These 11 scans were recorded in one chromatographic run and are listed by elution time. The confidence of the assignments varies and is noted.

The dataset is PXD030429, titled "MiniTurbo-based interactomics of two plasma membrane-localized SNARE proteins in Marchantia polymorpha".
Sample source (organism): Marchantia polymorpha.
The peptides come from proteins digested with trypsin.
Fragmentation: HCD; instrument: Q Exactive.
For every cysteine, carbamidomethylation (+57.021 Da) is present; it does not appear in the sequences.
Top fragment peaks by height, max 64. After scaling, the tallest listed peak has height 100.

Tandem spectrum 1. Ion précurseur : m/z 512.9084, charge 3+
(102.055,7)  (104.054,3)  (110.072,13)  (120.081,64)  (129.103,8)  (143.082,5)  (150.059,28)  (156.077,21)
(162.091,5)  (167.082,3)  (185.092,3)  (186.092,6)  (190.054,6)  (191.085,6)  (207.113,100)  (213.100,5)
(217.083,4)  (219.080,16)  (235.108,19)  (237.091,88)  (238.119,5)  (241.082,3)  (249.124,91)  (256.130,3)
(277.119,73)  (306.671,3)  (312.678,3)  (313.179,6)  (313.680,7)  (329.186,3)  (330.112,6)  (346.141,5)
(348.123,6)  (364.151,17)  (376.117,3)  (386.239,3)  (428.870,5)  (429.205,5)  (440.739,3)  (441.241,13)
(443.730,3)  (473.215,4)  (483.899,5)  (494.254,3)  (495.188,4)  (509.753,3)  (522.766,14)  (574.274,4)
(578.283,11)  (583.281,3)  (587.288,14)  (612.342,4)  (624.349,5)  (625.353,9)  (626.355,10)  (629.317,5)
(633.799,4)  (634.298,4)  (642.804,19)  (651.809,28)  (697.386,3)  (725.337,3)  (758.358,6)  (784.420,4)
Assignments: E immonium = 102.06, H immonium = 110.07, F immonium = 120.08, y1 = 156.08, a2 = 207.11, y2 = 213.10, b2 = 235.11, internal-FE-CO = 249.12, internal-FE = 277.12, b3-H2O = 346.14, b3 = 364.15, y7++ = 443.73, y4 = 473.22, y12+++ = 483.90, y8++ = 494.25, y9++ = 522.77, y10-H2O++ = 578.28, y10++ = 587.29, y5 = 629.32, y11-H2O++ = 642.80, y11++ = 651.81, y12++ = 725.34, y6 = 758.36
Top candidate: SFEEGTKERPYGH, 0.99

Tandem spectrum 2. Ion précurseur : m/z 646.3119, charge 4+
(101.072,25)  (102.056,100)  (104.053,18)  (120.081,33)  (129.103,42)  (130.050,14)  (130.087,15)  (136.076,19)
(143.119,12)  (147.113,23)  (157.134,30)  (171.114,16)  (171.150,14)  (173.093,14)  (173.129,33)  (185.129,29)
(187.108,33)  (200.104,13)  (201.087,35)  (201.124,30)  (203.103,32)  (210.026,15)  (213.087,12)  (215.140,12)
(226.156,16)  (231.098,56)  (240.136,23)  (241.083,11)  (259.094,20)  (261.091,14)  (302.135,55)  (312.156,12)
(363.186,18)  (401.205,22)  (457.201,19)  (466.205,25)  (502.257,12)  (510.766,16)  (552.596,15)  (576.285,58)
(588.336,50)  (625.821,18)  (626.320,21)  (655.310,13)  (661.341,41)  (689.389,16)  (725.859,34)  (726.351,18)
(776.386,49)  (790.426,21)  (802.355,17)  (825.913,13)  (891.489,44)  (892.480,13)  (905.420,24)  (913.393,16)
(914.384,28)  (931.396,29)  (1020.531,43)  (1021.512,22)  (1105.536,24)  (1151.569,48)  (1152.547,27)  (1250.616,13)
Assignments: a1 = 101.07, E immonium = 102.06, M immonium = 104.05, y1-H2O = 129.10, y1-NH3 = 130.09, internal-AV-CO = 143.12, y1 = 147.11, internal-AV = 171.11, y3-H2O++ = 173.09, internal-VT-CO = 173.13, internal-AE = 201.09, internal-VT = 201.12, internal-TT = 203.10, internal-TE-H2O = 213.09, internal-PK = 226.16, internal-TE = 231.10, b2-NH3 = 240.14, internal-EE-H2O = 241.08, internal-EE = 259.09, internal-ME = 261.09, internal-TEA = 302.14, y3 = 363.19, internal-VTEA = 401.21, b8-H2O++ = 457.20, b8++ = 466.21, y9-NH3++ = 502.26, y9++ = 510.77, y10++ = 576.29, y5 = 588.34, y11++ = 625.82, y11++ 13C = 626.32, b6-H2O = 655.31, y12++ = 661.34, y6 = 689.39, y13++ = 725.86, y14++ = 776.39, y7 = 790.43, b7 = 802.36, y15++ = 825.91, y8 = 891.49, b8-H2O = 913.39, b8-NH3 = 914.38, b8 = 931.40, y9 = 1020.53, y10 = 1151.57, y11 = 1250.62
Top candidate: QKTEDAEEVTEAVMETTTPKSEK selected as M+1, 0.99

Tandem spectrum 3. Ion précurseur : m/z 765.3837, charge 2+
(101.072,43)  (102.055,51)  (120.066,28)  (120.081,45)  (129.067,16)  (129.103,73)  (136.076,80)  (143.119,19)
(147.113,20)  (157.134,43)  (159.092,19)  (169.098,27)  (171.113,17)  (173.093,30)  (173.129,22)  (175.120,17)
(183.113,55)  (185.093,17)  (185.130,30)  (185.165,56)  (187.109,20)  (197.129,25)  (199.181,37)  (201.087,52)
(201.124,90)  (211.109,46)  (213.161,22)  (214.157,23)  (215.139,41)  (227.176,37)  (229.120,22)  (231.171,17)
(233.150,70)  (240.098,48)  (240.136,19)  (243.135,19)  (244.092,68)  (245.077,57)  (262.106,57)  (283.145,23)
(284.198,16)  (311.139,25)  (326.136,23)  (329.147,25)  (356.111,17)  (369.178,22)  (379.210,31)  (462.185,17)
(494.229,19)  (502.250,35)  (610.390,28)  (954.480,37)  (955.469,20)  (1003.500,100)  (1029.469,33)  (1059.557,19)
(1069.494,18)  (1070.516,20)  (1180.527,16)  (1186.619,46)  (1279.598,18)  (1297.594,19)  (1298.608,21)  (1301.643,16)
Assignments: a1 = 102.06, y1 = 120.07, W immonium = 159.09, a2 = 201.12, b2-H2O = 211.11, y2-H2O = 215.14, b2 = 229.12, y2 = 233.15, b3-H2O = 326.14, b5-H2O = 494.23, b11-H2O = 1180.53, y11 = 1186.62, b12-H2O = 1279.60, b12 = 1297.59, b12 13C = 1298.61, y12 = 1301.64
Top candidate: EVDPAGERTWGVLT, 0.65; else none of these, 0.35

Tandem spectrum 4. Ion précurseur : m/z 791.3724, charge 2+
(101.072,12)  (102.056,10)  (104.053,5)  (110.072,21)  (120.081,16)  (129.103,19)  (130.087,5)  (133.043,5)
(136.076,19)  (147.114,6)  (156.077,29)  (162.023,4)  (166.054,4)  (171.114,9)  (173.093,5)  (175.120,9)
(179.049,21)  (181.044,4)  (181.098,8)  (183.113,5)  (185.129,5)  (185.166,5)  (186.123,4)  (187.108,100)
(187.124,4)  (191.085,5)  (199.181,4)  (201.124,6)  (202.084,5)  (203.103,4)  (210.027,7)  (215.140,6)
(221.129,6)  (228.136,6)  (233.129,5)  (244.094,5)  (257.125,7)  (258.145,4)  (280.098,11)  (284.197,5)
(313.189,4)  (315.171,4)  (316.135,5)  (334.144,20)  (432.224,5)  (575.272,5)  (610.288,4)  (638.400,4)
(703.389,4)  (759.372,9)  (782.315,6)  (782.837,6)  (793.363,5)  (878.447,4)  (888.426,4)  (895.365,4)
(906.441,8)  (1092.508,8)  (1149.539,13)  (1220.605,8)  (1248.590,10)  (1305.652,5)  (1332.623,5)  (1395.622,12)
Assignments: E immonium = 102.06, M immonium = 104.05, F immonium = 120.08, C(cam) immonium = 133.04, y2 = 187.11, y3 = 334.14, b10++ = 575.27, precursor-CH4SO++ = 759.37, b6 = 793.36, a7 = 878.45, b7-H2O = 888.43, b7 = 906.44, b9 = 1092.51, b10 = 1149.54, a11 = 1220.61, b11 = 1248.59, b12 = 1395.62
Top candidate: RIDCFTLGEGVM(ox)PA, 0.70; else none of these, 0.30

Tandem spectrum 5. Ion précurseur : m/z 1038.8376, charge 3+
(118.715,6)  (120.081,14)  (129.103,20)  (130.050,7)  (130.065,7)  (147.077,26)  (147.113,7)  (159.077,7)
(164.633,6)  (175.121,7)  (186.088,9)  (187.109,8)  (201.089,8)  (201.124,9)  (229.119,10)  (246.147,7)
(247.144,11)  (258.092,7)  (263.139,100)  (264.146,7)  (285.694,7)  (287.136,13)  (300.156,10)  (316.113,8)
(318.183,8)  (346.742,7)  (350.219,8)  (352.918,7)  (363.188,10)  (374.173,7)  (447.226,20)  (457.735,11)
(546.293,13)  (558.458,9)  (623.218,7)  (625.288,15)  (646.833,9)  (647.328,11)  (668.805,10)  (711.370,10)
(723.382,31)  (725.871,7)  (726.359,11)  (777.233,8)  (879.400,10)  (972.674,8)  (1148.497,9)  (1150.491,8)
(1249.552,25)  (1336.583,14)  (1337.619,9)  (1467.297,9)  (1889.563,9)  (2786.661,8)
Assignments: y1-H2O = 129.10, y1 = 147.11, internal-SAQ = 287.14, internal-ALD = 300.16, b3 = 350.22, y3 = 363.19, y12++ = 625.29, b13++ = 646.83, y13++ = 668.81, b7 = 723.38, b15++ = 725.87, y9 = 879.40, y12 = 1249.55, y13 = 1336.58
Top candidate: LHVSSAQPTASNVSALDVSPSWGTGSDVSEK selected as M+1, 0.70; else LHVSSAQPTASN(deam)VSALDVSPSWGTGSDVSEK, 0.20
Either deamidation, or the instrument picked a heavier isotope.

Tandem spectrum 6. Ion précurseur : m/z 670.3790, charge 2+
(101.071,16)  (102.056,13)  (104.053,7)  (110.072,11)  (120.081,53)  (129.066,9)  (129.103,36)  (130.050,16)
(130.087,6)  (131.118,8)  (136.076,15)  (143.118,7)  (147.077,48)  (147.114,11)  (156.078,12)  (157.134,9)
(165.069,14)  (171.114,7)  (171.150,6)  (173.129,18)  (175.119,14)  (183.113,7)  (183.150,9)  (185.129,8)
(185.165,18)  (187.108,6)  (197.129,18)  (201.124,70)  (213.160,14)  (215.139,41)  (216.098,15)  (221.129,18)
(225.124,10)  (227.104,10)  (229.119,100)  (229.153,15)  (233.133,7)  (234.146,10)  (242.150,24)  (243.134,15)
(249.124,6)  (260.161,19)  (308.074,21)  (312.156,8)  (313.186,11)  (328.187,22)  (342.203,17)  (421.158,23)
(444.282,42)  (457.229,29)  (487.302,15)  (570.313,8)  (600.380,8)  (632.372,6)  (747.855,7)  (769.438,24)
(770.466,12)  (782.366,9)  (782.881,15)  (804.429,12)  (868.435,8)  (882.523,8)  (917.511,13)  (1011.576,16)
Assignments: E immonium = 102.06, y1-H2O = 129.10, y1-NH3 = 130.09, y1 = 147.11, a2 = 201.12, b2 = 229.12, y2 = 234.15, b3 = 328.19, internal-LVE = 342.20, y4 = 444.28, b4 = 457.23, b5 = 570.31, y7 = 769.44, y8 = 882.52, y9 = 1011.58
Top candidate: DLVEIVPEPISK selected as M+1, 0.99

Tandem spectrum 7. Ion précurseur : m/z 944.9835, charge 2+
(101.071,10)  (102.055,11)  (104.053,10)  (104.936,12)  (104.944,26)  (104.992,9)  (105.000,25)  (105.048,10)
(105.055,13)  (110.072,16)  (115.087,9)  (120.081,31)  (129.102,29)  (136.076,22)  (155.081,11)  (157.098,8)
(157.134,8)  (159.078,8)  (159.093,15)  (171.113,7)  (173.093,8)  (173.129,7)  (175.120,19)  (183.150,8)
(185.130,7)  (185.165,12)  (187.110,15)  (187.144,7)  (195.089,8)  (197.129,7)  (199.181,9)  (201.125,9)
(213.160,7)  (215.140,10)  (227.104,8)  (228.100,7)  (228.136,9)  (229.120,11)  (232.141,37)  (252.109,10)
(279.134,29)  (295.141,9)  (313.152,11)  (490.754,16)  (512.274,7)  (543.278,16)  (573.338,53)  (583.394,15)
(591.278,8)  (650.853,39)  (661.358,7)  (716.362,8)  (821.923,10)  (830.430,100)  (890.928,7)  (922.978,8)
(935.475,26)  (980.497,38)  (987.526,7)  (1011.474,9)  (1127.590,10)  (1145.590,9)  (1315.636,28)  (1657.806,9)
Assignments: E immonium = 102.06, M immonium = 104.05, y1 = 175.12, a2 = 201.13, b2 = 229.12, y2 = 232.14, y5 = 573.34, y12++ = 650.85, y15-NH3++ = 821.92, y15++ = 830.43, precursor-H2O++ = 935.48, b12 = 1315.64
Top candidate: LDLMDRGTNALDVLEGR selected as M+1, 0.75; else none of these, 0.25

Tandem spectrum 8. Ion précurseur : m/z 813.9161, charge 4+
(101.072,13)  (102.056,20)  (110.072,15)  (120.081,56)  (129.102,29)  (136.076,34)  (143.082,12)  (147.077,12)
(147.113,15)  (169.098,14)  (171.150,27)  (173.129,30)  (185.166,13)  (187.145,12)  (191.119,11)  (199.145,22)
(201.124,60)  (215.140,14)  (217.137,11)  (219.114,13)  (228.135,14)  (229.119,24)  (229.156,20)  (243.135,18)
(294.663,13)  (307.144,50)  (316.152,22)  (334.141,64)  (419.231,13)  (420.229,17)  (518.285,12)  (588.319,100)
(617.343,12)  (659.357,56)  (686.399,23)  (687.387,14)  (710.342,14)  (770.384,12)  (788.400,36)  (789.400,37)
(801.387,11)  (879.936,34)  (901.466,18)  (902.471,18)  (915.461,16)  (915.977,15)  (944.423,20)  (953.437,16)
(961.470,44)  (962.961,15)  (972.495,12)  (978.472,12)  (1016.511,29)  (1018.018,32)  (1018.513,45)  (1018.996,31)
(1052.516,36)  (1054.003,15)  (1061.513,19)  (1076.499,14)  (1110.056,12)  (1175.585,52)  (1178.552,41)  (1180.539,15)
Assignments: E immonium = 102.06, H immonium = 110.07, y1-H2O = 129.10, Y immonium = 136.08, y1 = 147.11, internal-PA = 169.10, a2 = 171.15, internal-IS-CO = 173.13, b2 = 199.15, internal-IS = 201.12, internal-IE-CO = 215.14, internal-LD = 229.12, internal-IE = 243.14, y5++ = 294.66, y2 = 307.14, internal-SLD = 316.15, y3 = 420.23, y5 = 588.32, y6 = 659.36, b14++ = 710.34, y7-H2O = 770.38, y7 = 788.40, y7 13C = 789.40, b17++ = 879.94, b9 = 944.42, b18++ = 961.47, y9 = 1016.51, b19++ = 1018.02, b19++ 13C = 1018.51, b20-H2O++ = 1052.52, b22++ = 1175.59
Top candidate: VVACEGGRDPALGHPIEYISLDLEAPAICK selected as M+2, 0.99

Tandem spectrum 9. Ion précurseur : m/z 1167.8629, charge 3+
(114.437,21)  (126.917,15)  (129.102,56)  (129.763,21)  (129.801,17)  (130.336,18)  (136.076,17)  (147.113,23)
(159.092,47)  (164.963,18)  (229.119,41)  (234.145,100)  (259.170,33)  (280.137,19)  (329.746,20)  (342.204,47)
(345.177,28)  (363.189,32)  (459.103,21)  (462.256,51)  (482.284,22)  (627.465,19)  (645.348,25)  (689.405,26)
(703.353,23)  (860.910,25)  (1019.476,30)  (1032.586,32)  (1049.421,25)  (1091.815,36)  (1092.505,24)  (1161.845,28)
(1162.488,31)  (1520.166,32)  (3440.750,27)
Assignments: y1-H2O = 129.10, Y immonium = 136.08, y1 = 147.11, W immonium = 159.09, b2 = 229.12, y2 = 234.15, b3 = 342.20, y3-H2O = 345.18, y3 = 363.19, y4 = 462.26, y11++ = 645.35, y9 = 1032.59, precursor-NH3+++ = 1161.85, b25++ = 1520.17
Top candidate: IDLYSDQRDNEDGMEEWDQETLEKVVESK selected as M+1, 0.85; else none of these, 0.15

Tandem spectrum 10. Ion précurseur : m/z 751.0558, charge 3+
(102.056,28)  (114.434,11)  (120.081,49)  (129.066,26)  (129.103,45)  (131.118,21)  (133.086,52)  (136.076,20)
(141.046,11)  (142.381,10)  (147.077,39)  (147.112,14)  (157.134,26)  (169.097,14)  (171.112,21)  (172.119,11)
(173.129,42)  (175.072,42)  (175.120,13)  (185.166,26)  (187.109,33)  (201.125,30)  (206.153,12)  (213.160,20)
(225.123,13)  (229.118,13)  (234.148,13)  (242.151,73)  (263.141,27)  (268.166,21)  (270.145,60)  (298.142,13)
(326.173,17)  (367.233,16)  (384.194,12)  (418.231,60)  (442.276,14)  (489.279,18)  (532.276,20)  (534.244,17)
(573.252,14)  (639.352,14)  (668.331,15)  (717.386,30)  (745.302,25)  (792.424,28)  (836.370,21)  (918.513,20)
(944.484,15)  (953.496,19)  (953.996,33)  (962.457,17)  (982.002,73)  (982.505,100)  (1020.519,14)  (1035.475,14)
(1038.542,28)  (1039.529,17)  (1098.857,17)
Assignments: E immonium = 102.06, F immonium = 120.08, y1-H2O = 129.10, a2 = 147.08, y1 = 147.11, b2 = 175.07, y2 = 234.15, b3-H2O = 270.15, b5-H2O = 384.19, y4 = 418.23, y5 = 532.28, y11++ = 639.35, y7 = 792.42, y17-H2O++ = 944.48, y17++ = 953.50, y17++ 13C = 954.00, y18++ = 982.00, y18++ 13C = 982.51, y9 = 1020.52, y19++ = 1038.54
Top candidate: SSLGGTEDLIKELDFLNPSSK selected as M+1, 0.99

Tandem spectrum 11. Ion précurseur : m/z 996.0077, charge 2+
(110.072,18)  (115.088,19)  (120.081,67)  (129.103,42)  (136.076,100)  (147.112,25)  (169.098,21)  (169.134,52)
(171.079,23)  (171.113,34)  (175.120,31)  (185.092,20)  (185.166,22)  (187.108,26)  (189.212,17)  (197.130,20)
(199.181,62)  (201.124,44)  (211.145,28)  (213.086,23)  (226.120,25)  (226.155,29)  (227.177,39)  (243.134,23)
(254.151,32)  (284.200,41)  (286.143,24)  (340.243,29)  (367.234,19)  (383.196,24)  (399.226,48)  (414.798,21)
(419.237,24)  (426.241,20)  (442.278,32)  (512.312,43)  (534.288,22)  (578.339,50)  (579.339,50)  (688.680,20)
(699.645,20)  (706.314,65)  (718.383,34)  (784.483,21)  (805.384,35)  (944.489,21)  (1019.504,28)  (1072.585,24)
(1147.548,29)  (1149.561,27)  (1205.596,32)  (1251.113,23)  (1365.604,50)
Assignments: y1 = 175.12, a2 = 199.18, b2 = 227.18, b3 = 284.20, internal-LGLD = 399.23, y3 = 419.24, b5 = 512.31, y6 = 706.31, y7 = 805.38, y9 = 1019.50, y11 = 1205.60, y12 = 1365.60
Top candidate: ILGLDICADTLVGDDMIR selected as M+1, 0.99